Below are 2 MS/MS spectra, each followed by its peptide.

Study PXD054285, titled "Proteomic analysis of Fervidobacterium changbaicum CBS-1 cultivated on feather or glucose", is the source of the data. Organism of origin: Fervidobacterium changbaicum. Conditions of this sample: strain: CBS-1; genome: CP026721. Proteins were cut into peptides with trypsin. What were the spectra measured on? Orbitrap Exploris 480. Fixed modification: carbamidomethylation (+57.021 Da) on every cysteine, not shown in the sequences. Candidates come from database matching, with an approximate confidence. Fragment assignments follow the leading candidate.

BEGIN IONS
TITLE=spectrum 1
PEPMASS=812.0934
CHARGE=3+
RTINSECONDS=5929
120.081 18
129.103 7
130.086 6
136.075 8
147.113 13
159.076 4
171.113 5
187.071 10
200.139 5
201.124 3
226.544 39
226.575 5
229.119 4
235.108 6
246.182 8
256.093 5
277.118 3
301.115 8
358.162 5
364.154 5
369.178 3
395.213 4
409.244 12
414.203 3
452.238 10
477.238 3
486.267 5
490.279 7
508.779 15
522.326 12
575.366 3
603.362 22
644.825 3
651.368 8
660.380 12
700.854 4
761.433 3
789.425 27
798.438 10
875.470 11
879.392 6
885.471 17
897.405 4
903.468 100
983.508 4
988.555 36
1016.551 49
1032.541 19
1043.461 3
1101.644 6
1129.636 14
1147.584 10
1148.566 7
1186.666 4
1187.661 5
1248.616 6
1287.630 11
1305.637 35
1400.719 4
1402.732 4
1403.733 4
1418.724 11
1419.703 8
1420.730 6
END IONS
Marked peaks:
120.081: imm. F
129.103: y1-H2O
130.086: y1-NH3
136.075: imm. Y
147.113: y1
159.076: internal-GT
171.113: internal-GL
187.071: internal-GE
235.108: internal-FS
246.182: y2
277.118: internal-FE
301.115: internal-GEN
395.213: b7 2+
409.244: y3
452.238: b8 2+
477.238: internal-SFEL
490.279: b4
508.779: b9 2+
522.326: y4
575.366: a5
603.362: b5
651.368: y5
660.380: b6
700.854: y12-H2O 2+
761.433: a7
789.425: b7
798.438: y6
875.470: a8
885.471: y7
903.468: b8
988.555: a9
1016.551: b9
1032.541: y8
1101.644: a10
1129.636: b10
1186.666: b11
1187.661: b11 M+1
1248.616: y10
1287.630: y11-H2O
1305.637: y11
1400.719: y12-H2O
1402.732: b13
1403.733: b13 M+1
1418.724: y12
Possible identities:
  RYGLLGENILGTDFSFELYVK: 99%
Precursor error: +0.1 ppm

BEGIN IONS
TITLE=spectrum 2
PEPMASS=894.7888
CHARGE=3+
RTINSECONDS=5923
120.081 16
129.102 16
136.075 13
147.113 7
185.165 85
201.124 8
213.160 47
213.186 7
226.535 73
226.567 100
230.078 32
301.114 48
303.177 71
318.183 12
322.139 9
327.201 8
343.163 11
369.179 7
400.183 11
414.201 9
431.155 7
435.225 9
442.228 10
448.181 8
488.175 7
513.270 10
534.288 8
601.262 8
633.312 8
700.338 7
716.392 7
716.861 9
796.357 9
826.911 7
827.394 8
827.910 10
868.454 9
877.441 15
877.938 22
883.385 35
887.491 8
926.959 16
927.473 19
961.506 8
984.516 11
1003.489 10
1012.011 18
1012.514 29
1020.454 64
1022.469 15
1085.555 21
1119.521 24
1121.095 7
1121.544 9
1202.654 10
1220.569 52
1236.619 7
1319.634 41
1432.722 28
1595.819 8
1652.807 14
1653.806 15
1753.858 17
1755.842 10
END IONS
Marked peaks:
120.081: imm. F
136.075: imm. Y
185.165: a2
201.124: internal-VT
213.160: b2
230.078: internal-ND
301.114: internal-NDA
303.177: y2
318.183: internal-FGI
322.139: internal-TGY
327.201: b3
343.163: internal-IND
414.201: internal-INDA
435.225: internal-TGYL
442.228: b4
448.181: internal-NDAF
513.270: b5
700.338: b7-NH3
716.861: y12 2+
796.357: y6
826.911: y14 2+
877.441: y15 2+
877.938: y15 2+ M+1
883.385: y7
926.959: y16 2+
1003.489: y18-NH3 2+
1012.011: y18 2+
1012.514: y18 2+ M+1
1020.454: y8
1085.555: y19 2+
1119.521: y9
1220.569: y10
1319.634: y11
1432.722: y12
1652.807: y14
1653.806: y14 M+1
1753.858: y15
Possible identities:
  VINDAFGIVTGYLVTVHSYTNDQR: 99%
Precursor error: -0.1 ppm | Organism: Fervidobacterium changbaicum